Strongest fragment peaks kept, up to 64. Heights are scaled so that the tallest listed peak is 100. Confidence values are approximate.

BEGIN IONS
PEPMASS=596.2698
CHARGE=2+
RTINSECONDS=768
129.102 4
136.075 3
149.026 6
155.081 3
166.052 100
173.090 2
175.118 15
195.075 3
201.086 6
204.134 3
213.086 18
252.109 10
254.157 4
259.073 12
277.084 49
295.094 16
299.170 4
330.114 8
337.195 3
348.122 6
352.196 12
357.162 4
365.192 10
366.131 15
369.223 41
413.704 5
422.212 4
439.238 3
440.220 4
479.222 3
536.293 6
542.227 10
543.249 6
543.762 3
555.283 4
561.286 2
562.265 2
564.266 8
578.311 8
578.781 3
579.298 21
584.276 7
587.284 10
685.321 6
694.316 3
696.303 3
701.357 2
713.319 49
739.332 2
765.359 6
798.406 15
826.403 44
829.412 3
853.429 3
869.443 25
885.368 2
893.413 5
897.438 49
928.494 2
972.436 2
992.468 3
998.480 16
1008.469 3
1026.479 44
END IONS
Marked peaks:
166.052 → y1
173.090 → AE-CO internal
201.086 → AE internal
254.157 → b2
277.084 → y2-H2O
295.094 → y2
348.122 → y3-H2O
357.162 → b6(2+)
366.131 → y3
413.704 → b7(2+)
440.220 → b8-H2O(2+)
564.266 → parent-CH4SO(2+)
584.276 → b5
685.321 → a6
713.319 → b6
798.406 → a7
826.403 → b7
869.443 → a8
897.438 → b8
998.480 → a9
1008.469 → b9-H2O
1026.479 → b9
Top candidate: RPSNEEIAEM[Oxidation], 99%
Calculated monoisotopic mass: 1190.5238 Da | Explained intensity: 63% | Cleavages seen: 6 of 9 | Protein: Guanyl-specific ribonuclease pgl-3 (pgl-3, G5EBV6) | Position in protein: 54-63 | Organism: Caenorhabditis elegans | Measured neutral mass: 1190.525 Da | Specificity: one end was not made by the enzyme

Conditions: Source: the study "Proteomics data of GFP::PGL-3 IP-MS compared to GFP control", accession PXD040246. The biological material was derived from Caenorhabditis elegans. Conditions of this sample: material: embryos; treatment: heat stress (26 °C); extract: GFP-Trap immunoprecipitation. The proteins were cleaved with trypsin. Instrument and fragmentation method: Orbitrap Exploris 480, HCD.